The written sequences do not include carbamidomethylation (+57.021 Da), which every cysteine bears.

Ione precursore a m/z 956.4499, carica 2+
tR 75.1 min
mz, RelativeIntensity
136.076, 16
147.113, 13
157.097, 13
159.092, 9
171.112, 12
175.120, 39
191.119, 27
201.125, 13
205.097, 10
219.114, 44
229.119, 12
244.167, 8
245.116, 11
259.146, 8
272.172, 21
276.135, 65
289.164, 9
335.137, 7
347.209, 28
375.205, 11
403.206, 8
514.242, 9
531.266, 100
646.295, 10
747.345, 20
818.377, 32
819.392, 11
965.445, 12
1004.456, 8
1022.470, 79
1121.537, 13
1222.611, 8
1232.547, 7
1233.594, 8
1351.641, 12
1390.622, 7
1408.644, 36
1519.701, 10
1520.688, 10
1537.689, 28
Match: AFGVEGTT[Formyl]VGFATDGANNR
Probability correct: 0.45
Close rivals: AFGVEGT[Formyl]TVGFATDGANNR (prob. 0.45)
Precursor neutral mass: 1910.885 Da
Fragment assignments for the first candidate: {"y1": 175.12, "y2": 289.16, "y3": 403.21, "y5": 531.27, "y6": 646.30, "y7": 747.35, "y8": 818.38, "y9": 965.45, "y10": 1022.47, "y11": 1121.54, "y13": 1351.64, "y14": 1408.64, "y15": 1537.69, "b2": 219.11, "b3": 276.14, "b4": 375.21, "y5-17": 514.24, "y10-18": 1004.46, "a2": 191.12, "a4": 347.21, "int GV": 157.10, "int VE-28": 201.13, "int FG": 205.10, "int VE": 229.12}

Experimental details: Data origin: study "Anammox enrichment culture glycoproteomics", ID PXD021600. Species in the dataset: Candidatus Kuenenia stuttgartensis and Candidatus Brocadia sapporoensis. Recorded for this sample: material: enrichment culture biomass. Protease: trypsin. Instrument used: Q Exactive. Fragmentation used: HCD.